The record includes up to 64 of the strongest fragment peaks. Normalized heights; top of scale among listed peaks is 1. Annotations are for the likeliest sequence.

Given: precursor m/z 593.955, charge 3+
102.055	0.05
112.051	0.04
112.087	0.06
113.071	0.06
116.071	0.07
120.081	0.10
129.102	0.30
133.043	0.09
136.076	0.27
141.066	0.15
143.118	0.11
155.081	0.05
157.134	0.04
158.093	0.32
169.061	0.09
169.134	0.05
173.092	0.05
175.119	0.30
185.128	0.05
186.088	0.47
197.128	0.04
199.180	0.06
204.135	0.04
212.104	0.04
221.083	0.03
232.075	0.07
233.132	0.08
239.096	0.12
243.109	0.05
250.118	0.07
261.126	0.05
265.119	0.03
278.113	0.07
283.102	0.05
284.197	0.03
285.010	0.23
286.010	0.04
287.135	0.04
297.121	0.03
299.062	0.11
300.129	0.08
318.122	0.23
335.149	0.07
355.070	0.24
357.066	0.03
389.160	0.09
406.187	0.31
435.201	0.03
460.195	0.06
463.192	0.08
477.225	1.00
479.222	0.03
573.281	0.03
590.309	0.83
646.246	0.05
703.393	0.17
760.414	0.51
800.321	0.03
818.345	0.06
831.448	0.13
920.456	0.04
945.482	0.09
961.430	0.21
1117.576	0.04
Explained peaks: y1+ +R 175.12; y2+ +C[Carbamidomethyl] 335.15; y3+ +A 406.19; y4+ +A 477.23; y5+ +I 590.31; y6+ +L 703.39; y7+ +G 760.41; y8+ +A 831.45; y9+ +N 945.48; y11+ +TA 1117.58; b2+ +NA 186.09; b3+ +N 300.13; b4+ +Y 463.19; y2-NH3+ 318.12; y3-NH3+ 389.16; y4-NH3+ 460.20; y5-NH3+ 573.28; b2-NH3+ 169.06; b3-NH3+ 283.10; b6-NH3+ 646.25; a2+ 158.09; a4+ 435.20; AT-H2O internal 155.08; IA-CO internal 157.13; AT internal 173.09; IA internal 185.13; AC[Carbamidomethyl] internal 232.08; NAG internal 243.11; NY-CO internal 250.12; NY internal 278.11; GLI internal 284.20; TAN internal 287.14; immonium E 102.06; immonium R-NH3 112.09; immonium C(cam) 133.04; immonium Y 136.08
Suggested sequence: NANYEATANAGLIAAC[Carbamidomethyl]R (99%)
Modified residues: carbamidomethylation on C16
Chemical formula: C73H118N24O26S
Calculated mass: 1778.8370 Da
Intensity explained: 71%
Backbone bonds with an ion: 13 of 16
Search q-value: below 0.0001
Protein match: ABC transporter, solute-binding protein (FUT82_03720, A0A0B7H298)
Observed mass: 1778.843 Da
Order not shown by the fragments: N1-A2, E5-A6, T7-A8

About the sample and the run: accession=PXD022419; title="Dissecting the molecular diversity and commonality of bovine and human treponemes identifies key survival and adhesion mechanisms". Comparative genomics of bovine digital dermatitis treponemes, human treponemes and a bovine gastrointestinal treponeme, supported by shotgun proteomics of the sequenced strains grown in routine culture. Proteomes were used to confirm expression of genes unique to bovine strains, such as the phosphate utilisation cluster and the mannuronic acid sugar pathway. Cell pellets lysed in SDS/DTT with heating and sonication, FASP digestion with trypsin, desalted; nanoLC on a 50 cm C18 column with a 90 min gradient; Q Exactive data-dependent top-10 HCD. The sample: material: cell pellet. Protein digestion was performed with trypsin. The mass spectrometer was Q Exactive.